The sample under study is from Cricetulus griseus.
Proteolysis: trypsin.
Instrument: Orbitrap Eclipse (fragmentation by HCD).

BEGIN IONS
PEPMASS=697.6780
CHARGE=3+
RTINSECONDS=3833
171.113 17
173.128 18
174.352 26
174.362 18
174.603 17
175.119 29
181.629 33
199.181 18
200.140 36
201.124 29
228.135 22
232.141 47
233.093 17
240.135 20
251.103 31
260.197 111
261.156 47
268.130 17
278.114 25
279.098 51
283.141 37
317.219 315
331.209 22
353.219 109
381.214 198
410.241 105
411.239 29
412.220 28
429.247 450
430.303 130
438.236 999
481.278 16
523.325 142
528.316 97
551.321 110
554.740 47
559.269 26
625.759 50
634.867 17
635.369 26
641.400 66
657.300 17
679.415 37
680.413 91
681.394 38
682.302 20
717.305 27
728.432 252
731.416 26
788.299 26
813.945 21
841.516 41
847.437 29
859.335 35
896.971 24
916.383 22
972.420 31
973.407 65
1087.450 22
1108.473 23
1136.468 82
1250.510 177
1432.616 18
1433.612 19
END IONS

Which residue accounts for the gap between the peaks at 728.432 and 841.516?
The gap is 113.084, which matches leucine or isoleucine (L/I), residue mass 113.084.

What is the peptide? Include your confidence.
- YDIAGHSGDGYNISLVPANK (near certain, 99%)

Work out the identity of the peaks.
| m/z | ion |
|---|---|
| 429.247 | y4 |
| 728.432 | y7 |
| 1250.510 | b12 |
| 528.316 | y5 |
| 1136.468 | b11 |
| 641.400 | y6 |
| 973.407 | b10 |
| 279.098 | b2 |
| 625.759 | b12 2+ |
| 261.156 | y2 |
| 841.516 | y8 |
| 283.141 | internal PAN |
| 251.103 | a2 |
| 411.239 | y4-H2O |
| 412.220 | y4-NH3 |
| 717.305 | b14-NH3 2+ |
| 1108.473 | a11 |
| 916.383 | b9 |
| 682.302 | b13 2+ |
| 1433.612 | b14-NH3 |
| 1432.616 | b14-H2O |
| 657.300 | b6 |

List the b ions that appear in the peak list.
b2, b6, b9, b10, b11, b12 and b13.